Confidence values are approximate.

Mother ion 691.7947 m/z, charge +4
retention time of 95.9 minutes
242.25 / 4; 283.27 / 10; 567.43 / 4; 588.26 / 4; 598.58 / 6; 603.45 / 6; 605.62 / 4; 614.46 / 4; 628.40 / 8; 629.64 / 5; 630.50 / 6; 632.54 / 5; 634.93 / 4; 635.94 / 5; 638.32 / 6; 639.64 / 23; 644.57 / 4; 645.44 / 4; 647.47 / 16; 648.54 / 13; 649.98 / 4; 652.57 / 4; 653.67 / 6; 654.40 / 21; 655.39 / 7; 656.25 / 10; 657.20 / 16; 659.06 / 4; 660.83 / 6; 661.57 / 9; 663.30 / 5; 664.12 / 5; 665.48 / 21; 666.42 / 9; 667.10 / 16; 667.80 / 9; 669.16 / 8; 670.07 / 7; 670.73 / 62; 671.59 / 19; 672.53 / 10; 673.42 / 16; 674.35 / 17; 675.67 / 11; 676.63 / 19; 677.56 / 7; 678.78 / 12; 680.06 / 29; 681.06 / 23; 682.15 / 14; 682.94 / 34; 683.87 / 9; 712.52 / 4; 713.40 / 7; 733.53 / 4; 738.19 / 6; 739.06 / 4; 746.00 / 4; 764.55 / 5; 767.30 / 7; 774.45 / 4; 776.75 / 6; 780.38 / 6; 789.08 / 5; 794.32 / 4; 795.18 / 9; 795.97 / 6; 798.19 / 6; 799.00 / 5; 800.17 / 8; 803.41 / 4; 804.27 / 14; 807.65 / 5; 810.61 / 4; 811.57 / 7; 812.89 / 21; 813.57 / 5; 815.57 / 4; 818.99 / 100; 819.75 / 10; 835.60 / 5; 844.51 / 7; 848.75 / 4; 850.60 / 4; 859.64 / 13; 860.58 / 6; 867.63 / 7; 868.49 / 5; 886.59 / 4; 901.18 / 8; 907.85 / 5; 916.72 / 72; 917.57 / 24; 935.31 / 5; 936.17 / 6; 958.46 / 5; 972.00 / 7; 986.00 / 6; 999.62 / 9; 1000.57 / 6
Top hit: no peptide assigned

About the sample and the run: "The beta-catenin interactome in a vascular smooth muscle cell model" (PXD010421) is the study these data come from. Taxon: Rattus norvegicus. Experimental condition: strain: A10 (ATCC CRL-1476); material: aortic vascular smooth muscle cells; medium: high glucose DMEM with 10% fetal bovine serum; treatment: rabbit serum control pull-down; extract: immunoprecipitate eluate. Proteins were subjected to digestion with trypsin. These are CID spectra acquired on LTQ Orbitrap Elite. The fragment scans are low resolution (about ±0.5 m/z).